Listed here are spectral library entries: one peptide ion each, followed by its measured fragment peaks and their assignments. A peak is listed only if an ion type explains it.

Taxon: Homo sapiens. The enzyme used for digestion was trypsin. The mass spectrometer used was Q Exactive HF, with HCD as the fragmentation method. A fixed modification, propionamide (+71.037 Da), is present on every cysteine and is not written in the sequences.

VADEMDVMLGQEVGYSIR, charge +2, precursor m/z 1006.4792
143.118  3% a2
171.113  4% b2
175.119  11% y1
217.082  2% int DE-CO
245.077  12% int DE
286.140  10% b3
288.202  3% y2
316.114  6% int ADE
346.144  5% int MDV
358.107  3% int DEM-H2O
375.237  12% y3
376.118  7% int DEM
387.190  4% a4
415.182  8% b4
447.156  4% int ADEM
475.187  3% int EMDV
491.143  8% int DEMD
538.301  6% y4
546.223  4% b5
595.320  24% y5
643.239  6% b6-H2O
661.251  20% b6
694.391  16% y6
732.321  3% a7
742.307  3% b7-H2O
760.314  11% b7
823.430  13% y7
891.352  5% b8
951.490  13% y8
991.491  6% y9-NH3
1008.511  100% y9
1121.597  55% y10
1235.610  4% y11-NH3
1252.638  77% y11
1351.708  22% y12
1449.711  2% y13-NH3
1466.734  27% y13
1597.784  13% y14
1726.817  2% y15
ID confidence: almost certain, 99%

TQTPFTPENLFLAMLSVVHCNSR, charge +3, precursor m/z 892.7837
199.108  9% int TP
213.088  15% b2-NH3
217.134  17% int PF-CO
228.134  15% int NL
230.114  100% b2
233.165  11% int LF-CO
245.130  20% int PF
261.160  13% int LF
328.167  12% int TPF-H2O
331.163  39% b3
341.147  12% int PEN
346.178  31% int TPF
454.230  11% int PENL
550.239  22% y4
658.322  9% b6-H2O
687.300  45% y5
786.368  46% y6
885.434  26% y7
972.472  58% y8
1001.009  55% y17^2
1001.511  75% y17^2 M+1
1051.544  24% y18^2
1085.551  41% y9
1173.606  30% y20^2
1216.597  57% y10
1287.629  58% y11
1400.711  45% y12
1530.765  10% y13-NH3
1547.788  34% y13
1660.858  10% y14
2000.997  11% y17
ID confidence: almost certain, 99%